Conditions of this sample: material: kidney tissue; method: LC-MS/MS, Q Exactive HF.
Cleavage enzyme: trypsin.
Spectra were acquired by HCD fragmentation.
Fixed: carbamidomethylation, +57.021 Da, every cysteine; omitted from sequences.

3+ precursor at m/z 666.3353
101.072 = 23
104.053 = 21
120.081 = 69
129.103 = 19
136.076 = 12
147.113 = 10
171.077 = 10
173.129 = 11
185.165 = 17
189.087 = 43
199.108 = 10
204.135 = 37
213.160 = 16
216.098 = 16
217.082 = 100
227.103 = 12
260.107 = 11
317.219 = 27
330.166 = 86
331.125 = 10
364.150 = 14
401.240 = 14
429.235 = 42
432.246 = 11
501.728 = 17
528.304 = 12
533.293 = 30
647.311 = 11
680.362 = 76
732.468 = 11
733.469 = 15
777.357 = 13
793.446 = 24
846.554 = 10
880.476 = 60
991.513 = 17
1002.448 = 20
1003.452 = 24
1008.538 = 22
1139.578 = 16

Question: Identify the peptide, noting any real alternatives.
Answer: {"SELVVDSQMQSIFTDIGK": "99%"}

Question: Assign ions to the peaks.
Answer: y1 at 147.11, y2 at 204.14, y3 at 317.22, y4 at 432.25, y5 at 533.29, y6 at 680.36, y7 at 793.45, y8 at 880.48, y9 at 1008.54, y10 at 1139.58, b2 at 217.08, b3 at 330.17, b4 at 429.24, b5 at 528.30, y1-H2O at 129.10, y9-NH3 at 991.51, a2 at 189.09, a4 at 401.24, LV-CO internal at 185.17, LV internal at 213.16, SQ internal at 216.10, QM internal at 260.11, DSQ internal at 331.13, FTD internal at 364.15, imm Q at 101.07, imm M at 104.05, imm F at 120.08

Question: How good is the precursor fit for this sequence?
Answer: The calculated m/z equals 666.3347; accordingly, the error equals +0.9 ppm.

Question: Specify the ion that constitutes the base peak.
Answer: At m/z 217.082: b2, corresponding to the first 2 residues (SE), charge 1+.